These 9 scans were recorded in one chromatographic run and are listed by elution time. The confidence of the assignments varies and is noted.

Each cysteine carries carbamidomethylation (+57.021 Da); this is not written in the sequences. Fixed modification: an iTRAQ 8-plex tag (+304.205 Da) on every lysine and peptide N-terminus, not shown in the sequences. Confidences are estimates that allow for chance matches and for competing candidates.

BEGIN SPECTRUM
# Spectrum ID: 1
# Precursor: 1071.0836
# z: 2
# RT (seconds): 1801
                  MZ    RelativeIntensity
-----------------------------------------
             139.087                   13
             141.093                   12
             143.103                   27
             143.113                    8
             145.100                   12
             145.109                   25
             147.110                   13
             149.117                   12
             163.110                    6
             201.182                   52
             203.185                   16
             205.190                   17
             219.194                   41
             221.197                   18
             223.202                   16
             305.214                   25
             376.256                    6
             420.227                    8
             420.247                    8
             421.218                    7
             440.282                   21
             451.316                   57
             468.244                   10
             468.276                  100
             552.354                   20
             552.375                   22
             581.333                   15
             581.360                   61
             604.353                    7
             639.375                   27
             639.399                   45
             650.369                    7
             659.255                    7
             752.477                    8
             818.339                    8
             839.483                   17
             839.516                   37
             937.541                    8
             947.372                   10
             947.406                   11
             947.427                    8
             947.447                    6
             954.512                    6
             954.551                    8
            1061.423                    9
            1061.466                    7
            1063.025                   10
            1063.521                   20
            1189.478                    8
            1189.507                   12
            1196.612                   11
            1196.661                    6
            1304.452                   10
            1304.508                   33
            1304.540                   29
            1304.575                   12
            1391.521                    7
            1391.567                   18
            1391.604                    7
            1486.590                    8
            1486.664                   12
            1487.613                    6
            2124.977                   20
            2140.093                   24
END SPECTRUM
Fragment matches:
| m/z | ion |
|---|---|
| 659.255 | y6+ |
| 376.256 | b1+ +A |
| 604.353 | b3+ +VE |
| 937.541 | b6+ +YGL |
| 650.369 | y9-H2O++ |
| 305.214 | cleaved tag |
Possible sequences:
* AVEYGLIKPNQDGE	tentative, 60%

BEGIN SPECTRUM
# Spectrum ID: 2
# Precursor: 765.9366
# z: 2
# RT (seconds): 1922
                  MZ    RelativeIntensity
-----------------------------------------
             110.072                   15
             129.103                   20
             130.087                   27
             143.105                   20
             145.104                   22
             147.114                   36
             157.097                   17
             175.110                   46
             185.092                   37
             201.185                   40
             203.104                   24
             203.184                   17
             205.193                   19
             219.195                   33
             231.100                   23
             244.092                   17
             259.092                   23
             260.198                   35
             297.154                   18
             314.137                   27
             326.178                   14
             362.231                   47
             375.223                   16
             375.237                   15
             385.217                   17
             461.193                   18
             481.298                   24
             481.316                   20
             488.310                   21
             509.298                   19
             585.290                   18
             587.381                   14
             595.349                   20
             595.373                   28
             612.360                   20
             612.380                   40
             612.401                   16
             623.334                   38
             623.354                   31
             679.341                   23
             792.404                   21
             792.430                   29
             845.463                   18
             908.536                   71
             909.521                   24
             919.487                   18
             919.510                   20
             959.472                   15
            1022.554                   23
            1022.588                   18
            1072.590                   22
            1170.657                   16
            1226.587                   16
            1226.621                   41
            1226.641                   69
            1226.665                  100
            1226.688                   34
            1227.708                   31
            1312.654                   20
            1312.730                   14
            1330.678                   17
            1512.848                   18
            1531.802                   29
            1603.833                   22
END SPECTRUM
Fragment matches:
| m/z | ion |
|---|---|
| 612.380 | y5+ |
| 908.536 | y8+ +PAQ |
| 1022.588 | y9+ +N |
| 362.231 | b1+ +G |
| 509.298 | b2+ +F |
| 623.354 | b3+ +N |
| 919.487 | b6+ +PAQ |
| 385.217 | y3-NH3+ |
| 1226.641 | b9-NH3+ |
| 481.316 | a2+ |
| 595.349 | a3+ |
| 297.154 | int PAQ |
Possible sequences:
* GFNPAQPLNIR	fairly confident, 90%
Matched intensity: 23%; From protein: Nucleoporin 160 (NUP160, A0ABI7Y2M6)

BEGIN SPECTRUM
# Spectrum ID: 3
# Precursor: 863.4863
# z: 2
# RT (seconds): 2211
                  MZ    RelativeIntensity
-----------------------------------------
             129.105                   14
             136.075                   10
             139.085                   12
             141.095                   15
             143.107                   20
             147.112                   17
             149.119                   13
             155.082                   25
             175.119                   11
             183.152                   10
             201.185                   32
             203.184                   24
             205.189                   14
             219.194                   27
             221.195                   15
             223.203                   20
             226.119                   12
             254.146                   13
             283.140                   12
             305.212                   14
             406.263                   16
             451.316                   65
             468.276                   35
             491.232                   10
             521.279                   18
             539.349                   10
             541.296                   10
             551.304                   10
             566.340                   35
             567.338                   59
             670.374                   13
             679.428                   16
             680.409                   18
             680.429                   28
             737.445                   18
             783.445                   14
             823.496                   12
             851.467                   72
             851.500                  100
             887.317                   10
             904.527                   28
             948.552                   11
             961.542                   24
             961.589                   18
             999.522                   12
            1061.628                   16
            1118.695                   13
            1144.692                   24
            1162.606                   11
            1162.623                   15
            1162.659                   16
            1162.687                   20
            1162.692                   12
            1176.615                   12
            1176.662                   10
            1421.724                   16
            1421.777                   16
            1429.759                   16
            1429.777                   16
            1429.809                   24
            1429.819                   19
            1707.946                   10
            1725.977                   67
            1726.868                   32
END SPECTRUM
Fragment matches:
| m/z | ion |
|---|---|
| 451.316 | y1+ +K |
| 406.263 | b1+ +T |
| 670.374 | b3+ +YT |
| 783.445 | b4+ +L |
| 999.522 | b6+ +TD |
| 1162.606 | b7+ +Y |
| 551.304 | b2-H2O+ |
| 1725.977 | precursor+ |
| 136.075 | imm. Y |
| 305.212 | cleaved tag |
Possible sequences:
* TYTLTDYLK	fairly confident, 90%
Matched intensity: 17%; From protein: Dipeptidyl peptidase 4 (DPP4, Q9N2I7)

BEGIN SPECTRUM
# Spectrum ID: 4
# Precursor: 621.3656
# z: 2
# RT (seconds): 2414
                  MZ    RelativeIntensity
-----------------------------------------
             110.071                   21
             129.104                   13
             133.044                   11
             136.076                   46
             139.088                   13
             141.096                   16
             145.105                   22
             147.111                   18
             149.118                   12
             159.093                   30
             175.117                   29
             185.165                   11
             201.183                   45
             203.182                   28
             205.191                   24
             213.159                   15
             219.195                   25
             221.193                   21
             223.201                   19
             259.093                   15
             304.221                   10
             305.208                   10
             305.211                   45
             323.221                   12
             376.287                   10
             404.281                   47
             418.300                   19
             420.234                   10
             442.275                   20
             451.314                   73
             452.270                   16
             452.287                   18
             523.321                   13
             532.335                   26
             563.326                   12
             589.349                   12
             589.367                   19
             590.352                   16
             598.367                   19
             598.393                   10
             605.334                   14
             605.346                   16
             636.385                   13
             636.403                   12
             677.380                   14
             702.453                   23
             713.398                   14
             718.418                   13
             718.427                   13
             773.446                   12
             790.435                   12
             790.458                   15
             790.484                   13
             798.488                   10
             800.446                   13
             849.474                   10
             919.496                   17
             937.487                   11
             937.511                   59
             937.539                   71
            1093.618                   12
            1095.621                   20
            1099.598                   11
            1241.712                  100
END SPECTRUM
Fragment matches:
| m/z | ion |
|---|---|
| 175.117 | y1+ +R |
| 563.326 | y4+ +FQL |
| 677.380 | y5+ +N |
| 790.458 | y6+ +I |
| 452.287 | b1+ +F |
| 773.446 | y6-NH3+ |
| 937.511 | b5-NH3+ |
| 305.211 | cleaved tag |
Possible sequences:
* FINFQLR	fairly confident, 90%
Matched intensity: 15%; From protein: Translocating chain-associated membrane protein (TRAM1, A0ABI7W6W1)

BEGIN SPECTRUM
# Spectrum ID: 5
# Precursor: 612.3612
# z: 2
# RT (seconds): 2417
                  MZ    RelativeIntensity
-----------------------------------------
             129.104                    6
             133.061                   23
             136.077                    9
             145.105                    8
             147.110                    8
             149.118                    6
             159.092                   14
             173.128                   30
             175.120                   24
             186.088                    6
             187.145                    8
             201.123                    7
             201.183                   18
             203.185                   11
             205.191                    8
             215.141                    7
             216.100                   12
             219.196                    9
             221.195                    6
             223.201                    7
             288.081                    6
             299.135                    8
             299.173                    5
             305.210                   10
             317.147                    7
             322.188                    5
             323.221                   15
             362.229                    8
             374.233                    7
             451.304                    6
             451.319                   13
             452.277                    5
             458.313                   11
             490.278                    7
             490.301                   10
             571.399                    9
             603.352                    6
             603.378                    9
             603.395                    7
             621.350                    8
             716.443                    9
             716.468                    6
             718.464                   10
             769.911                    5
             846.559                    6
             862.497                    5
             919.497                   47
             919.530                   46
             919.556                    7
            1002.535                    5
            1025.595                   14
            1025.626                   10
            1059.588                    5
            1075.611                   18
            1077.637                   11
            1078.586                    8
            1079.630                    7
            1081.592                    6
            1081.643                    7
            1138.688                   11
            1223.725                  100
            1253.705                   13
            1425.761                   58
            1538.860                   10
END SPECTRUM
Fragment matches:
| m/z | ion |
|---|---|
| 175.120 | y1+ +R |
| 322.188 | y2+ +F |
| 621.350 | y4+ +LW |
| 862.497 | y6+ +QI |
| 362.229 | b1+ +G |
| 490.301 | b2+ +Q |
| 603.378 | b3+ +I |
| 716.468 | b4+ +L |
| 603.352 | precursor-H2O++ |
| 1223.725 | precursor+ |
| 159.092 | imm. W |
Possible sequences:
* GQILWFR	fairly confident, 90%
Matched intensity: 24%

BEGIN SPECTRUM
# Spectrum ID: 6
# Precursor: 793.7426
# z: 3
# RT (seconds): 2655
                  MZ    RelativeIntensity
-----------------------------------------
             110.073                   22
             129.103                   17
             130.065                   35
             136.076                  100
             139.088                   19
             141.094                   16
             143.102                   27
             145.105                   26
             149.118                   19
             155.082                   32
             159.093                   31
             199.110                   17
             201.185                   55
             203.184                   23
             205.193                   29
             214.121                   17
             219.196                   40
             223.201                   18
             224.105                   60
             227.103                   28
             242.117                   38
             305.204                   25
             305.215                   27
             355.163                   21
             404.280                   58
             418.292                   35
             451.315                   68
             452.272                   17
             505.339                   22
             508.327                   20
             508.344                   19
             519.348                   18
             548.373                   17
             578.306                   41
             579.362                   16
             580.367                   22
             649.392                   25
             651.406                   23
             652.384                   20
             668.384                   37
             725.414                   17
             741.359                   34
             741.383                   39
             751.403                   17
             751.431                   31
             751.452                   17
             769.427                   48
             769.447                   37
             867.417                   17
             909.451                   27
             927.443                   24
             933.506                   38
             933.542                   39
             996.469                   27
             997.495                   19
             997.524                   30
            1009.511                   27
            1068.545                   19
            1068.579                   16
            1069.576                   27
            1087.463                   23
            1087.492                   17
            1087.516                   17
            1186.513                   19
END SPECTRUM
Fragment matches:
| m/z | ion |
|---|---|
| 451.315 | y1+ +K |
| 508.344 | y2+ +G |
| 933.542 | y6+ |
| 578.306 | b3+ +SGE |
| 741.383 | b4+ +Y |
| 927.443 | b5+ +W |
| 1087.492 | b6+ +C |
| 909.451 | b5-H2O+ |
| 355.163 | int PEQ |
| 136.076 | imm. Y |
| 159.093 | imm. W |
| 305.215 | cleaved tag |
Possible sequences:
* SGEYWCVFLPEQAGK	confident, 99%
Matched intensity: 25%

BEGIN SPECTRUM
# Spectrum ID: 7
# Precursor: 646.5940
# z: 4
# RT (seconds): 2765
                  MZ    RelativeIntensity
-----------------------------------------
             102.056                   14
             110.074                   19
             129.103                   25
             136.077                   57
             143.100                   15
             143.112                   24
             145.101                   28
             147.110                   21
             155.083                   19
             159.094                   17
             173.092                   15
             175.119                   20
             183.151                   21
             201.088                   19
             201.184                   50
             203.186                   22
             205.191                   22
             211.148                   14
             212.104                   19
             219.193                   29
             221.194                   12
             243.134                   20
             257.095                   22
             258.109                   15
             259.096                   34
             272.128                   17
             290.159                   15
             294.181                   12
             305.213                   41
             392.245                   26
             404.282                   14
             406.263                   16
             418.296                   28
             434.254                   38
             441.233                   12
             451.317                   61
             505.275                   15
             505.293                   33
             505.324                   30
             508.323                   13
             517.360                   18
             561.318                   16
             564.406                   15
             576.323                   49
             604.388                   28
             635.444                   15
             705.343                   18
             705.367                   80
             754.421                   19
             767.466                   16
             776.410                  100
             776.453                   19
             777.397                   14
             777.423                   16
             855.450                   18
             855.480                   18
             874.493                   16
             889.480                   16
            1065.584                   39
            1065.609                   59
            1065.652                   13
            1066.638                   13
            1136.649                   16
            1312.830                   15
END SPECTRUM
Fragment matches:
| m/z | ion |
|---|---|
| 175.119 | y1+ +R |
| 754.421 | y6+ |
| 855.480 | y7+ +T |
| 1065.609 | y9+ +PL |
| 1136.649 | y10+ +A |
| 434.254 | b1+ +E |
| 505.293 | b2+ +A |
| 576.323 | b3+ +A |
| 705.367 | b4+ +E |
| 776.410 | b5+ +A |
| 889.480 | b6+ +I |
| 406.263 | a1+ |
| 258.109 | int AEG |
| 441.233 | int PLTE |
| 102.056 | imm. E |
| 110.074 | imm. H |
| 305.213 | cleaved tag |
Possible sequences:
* EAAEAIEAEGATAPLTELLHSR	confident, 99%
Matched intensity: 36%; From protein: Catenin beta 1 (CTNNB1, A0ABI7WMP4)

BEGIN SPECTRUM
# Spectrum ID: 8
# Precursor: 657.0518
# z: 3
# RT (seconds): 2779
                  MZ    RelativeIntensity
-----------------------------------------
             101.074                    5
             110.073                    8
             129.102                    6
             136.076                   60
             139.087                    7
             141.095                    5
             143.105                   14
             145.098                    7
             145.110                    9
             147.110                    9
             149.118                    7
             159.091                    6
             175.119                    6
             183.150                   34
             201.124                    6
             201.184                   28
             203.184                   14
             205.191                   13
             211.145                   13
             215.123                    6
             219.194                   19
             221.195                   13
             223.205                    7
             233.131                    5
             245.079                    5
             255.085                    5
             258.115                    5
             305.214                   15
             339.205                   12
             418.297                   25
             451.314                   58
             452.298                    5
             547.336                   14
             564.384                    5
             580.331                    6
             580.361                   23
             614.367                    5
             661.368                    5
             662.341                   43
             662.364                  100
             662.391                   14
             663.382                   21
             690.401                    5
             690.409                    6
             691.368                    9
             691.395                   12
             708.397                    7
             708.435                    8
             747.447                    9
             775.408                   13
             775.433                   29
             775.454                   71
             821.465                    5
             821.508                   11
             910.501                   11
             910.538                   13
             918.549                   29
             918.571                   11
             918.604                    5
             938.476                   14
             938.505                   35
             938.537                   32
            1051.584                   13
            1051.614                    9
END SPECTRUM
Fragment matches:
| m/z | ion |
|---|---|
| 451.314 | y1+ +K |
| 580.361 | y2+ +E |
| 821.508 | y4+ +LQ |
| 918.549 | y5+ +P |
| 418.297 | b1+ +L |
| 547.336 | b2+ +E |
| 662.364 | b3+ +D |
| 775.454 | b4+ +L |
| 938.505 | b5+ +Y |
| 1051.584 | b6+ +L |
| 690.409 | y3-H2O+ |
| 691.395 | y3-NH3+ |
| 747.447 | a4+ |
| 136.076 | imm. Y |
Possible sequences:
* LEDLYLPLQEK	confident, 99%
Matched intensity: 45%; From protein: VWFA domain-containing protein (COL6A6, A0ABI7ZNB0)

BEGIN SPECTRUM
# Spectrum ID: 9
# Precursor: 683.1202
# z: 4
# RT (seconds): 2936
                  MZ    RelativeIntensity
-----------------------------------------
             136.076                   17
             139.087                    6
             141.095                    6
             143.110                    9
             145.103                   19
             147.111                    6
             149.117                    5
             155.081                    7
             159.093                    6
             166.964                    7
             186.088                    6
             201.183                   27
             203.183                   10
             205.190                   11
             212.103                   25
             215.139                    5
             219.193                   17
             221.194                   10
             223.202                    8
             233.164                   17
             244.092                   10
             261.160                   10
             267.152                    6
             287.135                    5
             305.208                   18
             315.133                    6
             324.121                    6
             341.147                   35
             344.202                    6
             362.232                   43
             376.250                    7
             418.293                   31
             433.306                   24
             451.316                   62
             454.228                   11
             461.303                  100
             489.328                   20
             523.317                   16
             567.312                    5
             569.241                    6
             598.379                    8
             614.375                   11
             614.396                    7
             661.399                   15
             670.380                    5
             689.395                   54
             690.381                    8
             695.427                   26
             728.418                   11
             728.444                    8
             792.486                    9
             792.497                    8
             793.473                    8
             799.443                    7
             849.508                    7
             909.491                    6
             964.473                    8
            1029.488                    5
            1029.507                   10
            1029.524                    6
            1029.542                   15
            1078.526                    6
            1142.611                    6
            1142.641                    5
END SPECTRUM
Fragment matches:
| m/z | ion |
|---|---|
| 451.316 | y1+ +K |
| 614.375 | y2+ +Y |
| 728.418 | y3+ +N |
| 799.443 | y4+ +A |
| 362.232 | b1+ +G |
| 461.303 | b2+ +V |
| 689.395 | b4+ +PM |
| 1029.542 | b7+ +PNE |
| 1142.611 | b8+ +L |
| 433.306 | a2+ |
| 661.399 | a4+ |
| 287.135 | int TAN |
| 341.147 | int PNE |
| 454.228 | int PNEL |
| 567.312 | int PNELI |
| 136.076 | imm. Y |
| 305.208 | cleaved tag |
Possible sequences:
* GVPMPNELIFITANEANYK	fairly confident, 90%
Matched intensity: 48%; From protein: Alpha-2-macroglobulin (A2M, A0ABI7YCN6)

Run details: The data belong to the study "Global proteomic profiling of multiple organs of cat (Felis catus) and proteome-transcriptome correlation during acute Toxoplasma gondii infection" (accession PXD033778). The sample is from Felis catus. Sample conditions: time: 7 days post-infection. enzyme=trypsin. The instrument was TripleTOF 5600.